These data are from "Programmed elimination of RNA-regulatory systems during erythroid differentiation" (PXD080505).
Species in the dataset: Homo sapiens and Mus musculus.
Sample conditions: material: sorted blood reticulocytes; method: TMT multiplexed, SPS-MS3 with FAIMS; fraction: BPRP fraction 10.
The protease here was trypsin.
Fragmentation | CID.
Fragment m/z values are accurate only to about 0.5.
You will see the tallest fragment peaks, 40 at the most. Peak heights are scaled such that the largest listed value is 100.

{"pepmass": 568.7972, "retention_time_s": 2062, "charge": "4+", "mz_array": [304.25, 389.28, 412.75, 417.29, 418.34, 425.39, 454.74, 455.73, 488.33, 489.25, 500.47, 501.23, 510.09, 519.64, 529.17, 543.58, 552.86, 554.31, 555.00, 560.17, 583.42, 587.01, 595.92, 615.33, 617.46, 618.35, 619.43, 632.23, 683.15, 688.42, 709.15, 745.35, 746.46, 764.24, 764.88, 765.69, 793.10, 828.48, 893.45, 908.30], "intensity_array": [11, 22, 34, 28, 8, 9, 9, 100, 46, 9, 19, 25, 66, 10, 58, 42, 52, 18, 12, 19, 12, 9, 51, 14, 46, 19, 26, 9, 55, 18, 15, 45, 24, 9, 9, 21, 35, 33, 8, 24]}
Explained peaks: y2 = 304.25, y3 = 417.29, y4 = 488.33, y5 = 617.46, y6 = 688.42, y7 = 745.35, y8^2+ = 454.74, y10^2+ = 555.00, y14^2+ = 709.15, y15^2+ = 765.69, b9^2+ = 554.31, b11^3+ = 412.75, b12^2+ = 683.15, b12^3+ = 455.73, b13^3+ = 510.09, b14^2+ = 793.10, b14^3+ = 529.17, b15^2+ = 828.48, b15^3+ = 552.86, b16^2+ = 893.45, b16^3+ = 595.92, y3 iso1 = 418.34, y4 iso1 = 489.25, y7 iso1 = 746.46
Proposed sequence: AAWGK(tmt)IGGHGAEYGAEALER
Match confidence: confident
Lower-ranked matches: none
Modifications: a TMT 6/10/11-plex tag on K5; Formula: C98[13C]4H155N28[15N]O30; Precursor mass error: -0.1 ppm; Share of listed intensity explained: 74%; Backbone bonds with an ion: 12 of 19; Order not fixed by the main ion series: A1-K5, G7-H9, E19-R20